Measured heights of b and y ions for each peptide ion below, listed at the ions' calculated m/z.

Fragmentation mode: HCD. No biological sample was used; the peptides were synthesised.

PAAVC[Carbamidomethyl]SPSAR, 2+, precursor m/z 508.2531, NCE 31
169.097 947 b2
175.119 411 y1
240.134 953 b3
333.188 43 y3
339.203 215 b4
388.690 42 y7++
430.241 247 y4
499.233 391 b5
517.273 354 y5
586.265 13 b6
677.304 999 y6
776.372 530 y7
847.409 832 y8
918.446 345 y9

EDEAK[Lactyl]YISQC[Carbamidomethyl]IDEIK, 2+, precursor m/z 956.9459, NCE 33
147.113 661 y1
245.077 999 b2
260.197 461 y2
374.119 854 b3
389.239 313 y3
445.157 276 b4
504.266 940 y4
617.350 421 y5
645.273 271 b5
808.336 323 b6

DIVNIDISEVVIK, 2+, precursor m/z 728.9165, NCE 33
147.113 257 y1
229.118 999 b2
260.197 162 y2
328.187 263 b3
359.265 134 y3
442.230 242 b4
458.334 173 y4
555.314 83 b5
587.376 77 y5
674.408 285 y6
787.492 219 y7
870.457 88 b8
902.519 700 y8
1015.603 297 y9
1129.646 476 y10
1228.715 156 y11